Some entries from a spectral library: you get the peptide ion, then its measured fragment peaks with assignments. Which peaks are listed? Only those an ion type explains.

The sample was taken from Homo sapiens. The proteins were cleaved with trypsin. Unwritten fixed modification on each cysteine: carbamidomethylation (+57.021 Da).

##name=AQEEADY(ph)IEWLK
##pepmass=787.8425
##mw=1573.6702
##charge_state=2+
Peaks
{1574.6775, 100} <parent+>
{1375.5831, 53} <y10+>
{1117.4982, 50} <y8+>
{575.3188, 14} <y4+>
{743.3167, 13} <y11-H2O++>
{931.4270, 13} <y6+>
{529.2279, 10} <b5+>
{446.2695, 7} <y3+>
{1315.5089, 7} <b10+>
{458.1915, 6} <b4+>
{1247.5386, 6} <y9+ isotope>
{329.1471, 6} <b3+>
{679.7906, 5} <y10-NH3++>
{1246.5448, 4} <y9+>
{312.1201, 4} <b3-NH3+>
{260.2001, 4} <y2+>
{1046.4557, 4} <y7+>
{1357.5818, 4} <y10-H2O+>
{688.3950, 4} <y5+>
{441.1617, 4} <b4-NH3+>
{644.2517, 3} <b6+>
//
How sure: 0.99

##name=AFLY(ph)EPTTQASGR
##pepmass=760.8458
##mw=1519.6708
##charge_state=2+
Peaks
{1520.6768, 100} <parent+>
{817.4188, 88} <y8+>
{704.2696, 42} <b5+>
{1189.4871, 37} <y10+>
{651.7936, 37} <y11++>
{1449.6332, 24} <y12+>
{946.4608, 22} <y9+>
{390.2108, 15} <y4+>
{575.2233, 15} <b4+>
{332.2011, 11} <b3+>
{1302.5822, 10} <y11+>
{486.1656, 9} <int LY(ph)E>
{676.2733, 8} <a5+>
{619.3123, 8} <y6+>
{902.3776, 6} <b7+>
{547.2330, 5} <a4+>
{518.2644, 3} <y5+>
{357.1223, 3} <int LY(ph)>
{800.3934, 3} <y8-NH3+>
{716.8069, 3} <y12-NH3++>
{595.2433, 3} <y10++>
{1131.4895, 3} <b9+>
{985.3960, 3} <b8-H2O+>
{642.7866, 3} <y11-H2O++>
{373.0805, 2} <int Y(ph)E>
{686.2595, 2} <b5-H2O+>
{929.4369, 2} <y9-NH3+>
//
How sure: 0.99